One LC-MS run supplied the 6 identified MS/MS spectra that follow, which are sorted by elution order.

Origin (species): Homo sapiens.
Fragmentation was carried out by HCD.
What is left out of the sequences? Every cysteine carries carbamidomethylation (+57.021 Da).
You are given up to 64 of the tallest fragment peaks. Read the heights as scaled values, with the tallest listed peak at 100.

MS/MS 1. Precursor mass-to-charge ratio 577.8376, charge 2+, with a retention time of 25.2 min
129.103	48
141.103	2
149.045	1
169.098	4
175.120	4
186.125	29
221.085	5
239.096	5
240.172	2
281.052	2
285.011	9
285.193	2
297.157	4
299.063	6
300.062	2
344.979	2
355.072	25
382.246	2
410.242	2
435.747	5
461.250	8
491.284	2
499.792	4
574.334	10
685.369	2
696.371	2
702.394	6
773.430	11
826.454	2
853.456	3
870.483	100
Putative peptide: VGKPAQLGTQR
Probability correct: 99%
Backbone bonds with an ion: 7 of 10
Identified fragments:
870.483: y8
129.103: a2
186.125: internal GK
773.430: y7
574.334: y5
461.250: y4
702.394: y6
435.747: y8 2+
297.157: internal PAQ
499.792: y9 2+
175.120: y1
169.098: internal PA
853.456: y8-NH3
285.193: b3
141.103: internal PA-CO
382.246: b4
491.284: y9-NH3 2+
410.242: internal PAQL
685.369: y6-NH3

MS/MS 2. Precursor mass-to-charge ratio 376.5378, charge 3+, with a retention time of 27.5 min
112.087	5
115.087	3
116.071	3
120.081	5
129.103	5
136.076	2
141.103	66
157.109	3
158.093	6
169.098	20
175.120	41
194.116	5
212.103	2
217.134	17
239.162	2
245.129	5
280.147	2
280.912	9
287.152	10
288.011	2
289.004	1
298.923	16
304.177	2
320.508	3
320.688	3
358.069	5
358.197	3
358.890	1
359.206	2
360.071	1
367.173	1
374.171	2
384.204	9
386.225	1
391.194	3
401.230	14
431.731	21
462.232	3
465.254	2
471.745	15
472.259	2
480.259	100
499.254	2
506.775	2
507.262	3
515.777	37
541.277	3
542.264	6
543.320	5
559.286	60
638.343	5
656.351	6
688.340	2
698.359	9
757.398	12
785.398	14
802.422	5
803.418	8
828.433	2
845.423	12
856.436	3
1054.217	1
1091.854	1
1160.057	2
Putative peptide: PAPFRPASER
Probability correct: 99%
Backbone bonds with an ion: 8 of 9
Identified fragments:
480.259: y8 2+
141.103: a2
559.286: y5
175.120: y1
515.777: y9 2+
431.731: y7 2+
169.098: b2
217.134: internal PF-CO
471.745: y8-NH3 2+
401.230: internal PFR
845.423: y7-NH3
698.359: y6-NH3
158.093: y1-NH3
656.351: internal PFRPAS
542.264: y5-NH3
120.081: immonium F
245.129: internal PF
112.087: immonium R-NH3
320.508: y8 3+
391.194: y3
507.262: y9-NH3 2+
358.197: y6 2+
462.232: y4
157.109: y1-H2O
541.277: y5-H2O
304.177: internal FR
506.775: y9-H2O 2+
280.147: y5 2+
374.171: y3-NH3

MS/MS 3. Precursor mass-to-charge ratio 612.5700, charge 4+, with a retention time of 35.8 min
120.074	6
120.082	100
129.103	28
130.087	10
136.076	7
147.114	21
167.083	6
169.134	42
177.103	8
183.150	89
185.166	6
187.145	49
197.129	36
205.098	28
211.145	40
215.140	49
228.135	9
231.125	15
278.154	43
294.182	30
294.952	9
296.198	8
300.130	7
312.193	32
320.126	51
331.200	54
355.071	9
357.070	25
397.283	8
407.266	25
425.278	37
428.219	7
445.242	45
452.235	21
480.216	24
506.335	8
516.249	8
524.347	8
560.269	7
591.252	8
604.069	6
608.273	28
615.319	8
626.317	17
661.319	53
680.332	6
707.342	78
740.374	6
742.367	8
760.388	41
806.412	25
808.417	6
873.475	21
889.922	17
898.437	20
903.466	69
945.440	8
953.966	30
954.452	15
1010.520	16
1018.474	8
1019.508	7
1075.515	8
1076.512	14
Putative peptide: PLTLVQGNQNEDKHLVTDNPSK
Probability correct: 99%
Backbone bonds with an ion: 12 of 21
Identified fragments:
183.150: a2
331.200: y3
661.319: y6
187.145: internal LT-CO
215.140: internal LT
445.242: y4
760.388: y7
211.145: b2
425.278: b4
197.129: internal LT-H2O
312.193: b3
294.182: b3-H2O
129.103: y1-H2O
407.266: b4-H2O
873.475: y8
147.114: y1
898.437: y16 2+
889.922: y16-NH3 2+
130.087: y1-NH3
228.135: internal VQ
524.347: b5
506.335: b5-H2O
397.283: a4
560.269: y5
300.130: internal QGN
428.219: y4-NH3

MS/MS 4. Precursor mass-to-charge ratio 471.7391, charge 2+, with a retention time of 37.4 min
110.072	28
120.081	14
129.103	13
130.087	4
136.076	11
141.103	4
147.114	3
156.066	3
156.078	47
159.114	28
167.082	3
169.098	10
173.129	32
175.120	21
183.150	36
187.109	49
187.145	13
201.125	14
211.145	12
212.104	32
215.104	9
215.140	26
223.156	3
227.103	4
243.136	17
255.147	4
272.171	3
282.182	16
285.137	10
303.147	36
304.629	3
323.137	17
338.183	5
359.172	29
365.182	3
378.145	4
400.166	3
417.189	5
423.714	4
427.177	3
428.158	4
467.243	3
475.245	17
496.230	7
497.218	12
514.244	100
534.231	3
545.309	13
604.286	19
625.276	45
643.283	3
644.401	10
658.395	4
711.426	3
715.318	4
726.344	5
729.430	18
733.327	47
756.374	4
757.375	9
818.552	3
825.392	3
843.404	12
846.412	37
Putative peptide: VSIEPNFH
Probability correct: 99%
Backbone bonds with an ion: 7 of 7
Identified fragments:
514.244: y4
187.109: b2
156.078: y1
625.276: y5-H2O
303.147: y2
173.129: internal SI-CO
212.104: internal PN
359.172: internal PNF
110.072: immonium H
159.114: a2
215.140: internal IE-CO
243.136: internal IE
282.182: b3-H2O
120.081: immonium F
201.125: internal SI
497.218: y4-NH3
843.404: y7
285.137: y2-H2O
169.098: b2-H2O
496.230: y4-H2O
417.189: y3
227.103: internal EP
756.374: y6
400.166: y3-NH3
643.283: y5
825.392: y7-H2O

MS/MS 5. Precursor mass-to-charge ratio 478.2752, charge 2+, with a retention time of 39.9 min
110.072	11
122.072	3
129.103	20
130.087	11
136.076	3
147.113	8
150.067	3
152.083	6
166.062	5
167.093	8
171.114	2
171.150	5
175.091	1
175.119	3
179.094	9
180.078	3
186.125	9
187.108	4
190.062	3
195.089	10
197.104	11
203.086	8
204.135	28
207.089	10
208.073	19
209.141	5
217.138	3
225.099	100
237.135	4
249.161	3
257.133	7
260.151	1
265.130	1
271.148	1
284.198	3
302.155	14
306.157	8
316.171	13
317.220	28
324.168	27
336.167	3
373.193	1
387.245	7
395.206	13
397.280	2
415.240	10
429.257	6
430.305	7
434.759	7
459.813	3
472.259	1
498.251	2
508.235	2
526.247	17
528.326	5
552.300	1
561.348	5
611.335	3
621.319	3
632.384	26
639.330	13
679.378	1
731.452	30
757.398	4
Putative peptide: SHVAMILGK
Probability correct: 99%
Backbone bonds with an ion: 8 of 8
Identified fragments:
225.099: b2
731.452: y7
204.135: y2
317.220: y3
324.168: b3
632.384: y6
129.103: y1-H2O
526.247: b5
302.155: internal VAM
395.206: b4
639.330: b6
316.171: internal AMI
110.072: immonium H
130.087: y1-NH3
197.104: a2
415.240: internal VAMI
207.089: b2-H2O
186.125: y2-H2O
147.113: y1
306.157: b3-H2O
203.086: internal AM
430.305: y4
434.759: y8 2+
429.257: internal AMIL
209.141: internal HV-CO
561.348: y5
237.135: internal HV
187.108: y2-NH3
611.335: a6
284.198: internal ILG
621.319: b6-H2O
171.114: internal VA
508.235: b5-H2O
498.251: a5
175.091: internal AM-CO

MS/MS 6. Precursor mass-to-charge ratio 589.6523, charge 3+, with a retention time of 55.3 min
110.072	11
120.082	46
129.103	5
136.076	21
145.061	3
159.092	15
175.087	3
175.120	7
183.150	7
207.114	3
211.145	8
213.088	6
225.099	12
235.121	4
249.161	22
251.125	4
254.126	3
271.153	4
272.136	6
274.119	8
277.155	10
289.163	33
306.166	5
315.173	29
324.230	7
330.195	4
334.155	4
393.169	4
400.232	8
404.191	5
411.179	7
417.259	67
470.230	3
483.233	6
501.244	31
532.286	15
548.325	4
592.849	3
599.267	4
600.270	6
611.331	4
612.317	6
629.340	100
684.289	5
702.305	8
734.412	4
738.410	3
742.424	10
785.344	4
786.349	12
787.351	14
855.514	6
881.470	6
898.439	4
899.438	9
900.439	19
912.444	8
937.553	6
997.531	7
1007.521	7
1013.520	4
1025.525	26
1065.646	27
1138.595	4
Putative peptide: GSFWSHPLLIPDNRK
Probability correct: 99%
Backbone bonds with an ion: 8 of 14
Identified fragments:
629.340: y5
417.259: y3
120.082: immonium F
315.173: y5 2+
1065.646: y9
1025.525: b9
159.092: immonium W
532.286: y4
225.099: internal SH
110.072: immonium H
742.424: y6
912.444: b8
400.232: y3-NH3
211.145: internal PL
702.305: b6
274.119: b3-H2O
1007.521: b9-H2O
324.230: internal PLL
997.531: a9
183.150: internal PL-CO
411.179: internal WSH
483.233: internal PDNR
612.317: y5-NH3
855.514: y7
213.088: internal PD
129.103: y1-H2O
306.166: y5-H2O 2+
684.289: b6-H2O
611.331: y5-H2O
393.169: internal WSH-H2O
235.121: internal HP
271.153: internal NR
334.155: internal FW
738.410: y12 2+
145.061: b2
592.849: y10-H2O 2+